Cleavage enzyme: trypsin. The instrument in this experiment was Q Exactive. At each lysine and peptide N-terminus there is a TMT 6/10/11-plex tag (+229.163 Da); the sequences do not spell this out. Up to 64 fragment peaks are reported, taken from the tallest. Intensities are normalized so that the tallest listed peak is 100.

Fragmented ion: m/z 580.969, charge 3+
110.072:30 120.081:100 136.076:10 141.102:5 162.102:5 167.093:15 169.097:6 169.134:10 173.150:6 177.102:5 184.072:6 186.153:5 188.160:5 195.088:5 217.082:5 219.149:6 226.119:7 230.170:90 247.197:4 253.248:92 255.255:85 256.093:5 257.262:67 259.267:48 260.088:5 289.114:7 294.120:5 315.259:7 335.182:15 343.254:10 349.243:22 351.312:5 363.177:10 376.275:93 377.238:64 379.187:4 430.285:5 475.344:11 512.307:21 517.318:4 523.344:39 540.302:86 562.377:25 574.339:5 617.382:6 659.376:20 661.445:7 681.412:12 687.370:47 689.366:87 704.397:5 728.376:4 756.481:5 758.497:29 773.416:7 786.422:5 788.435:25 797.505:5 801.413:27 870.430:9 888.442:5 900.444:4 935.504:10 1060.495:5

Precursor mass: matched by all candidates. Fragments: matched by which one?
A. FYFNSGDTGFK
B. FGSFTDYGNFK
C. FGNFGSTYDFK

The peptide is FYFNSGDTGFK (A). Matched b and y ions by option: 9 for A, 3 for B and 3 for C.

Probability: 0.99
Peak assignments: 120.081 -> F immonium; 136.076 -> Y immonium; 217.082 -> internal DT; 230.170 -> cleaved tag; 260.088 -> internal SGD; 349.243 -> a1; 376.275 -> y1; 377.238 -> b1; 512.307 -> a2; 523.344 -> y2; 540.302 -> b2; 659.376 -> a3; 681.412 -> y4; 687.370 -> b3; 773.416 -> a4; 801.413 -> b4; 870.430 -> b5-H2O; 888.442 -> b5; 1060.495 -> b7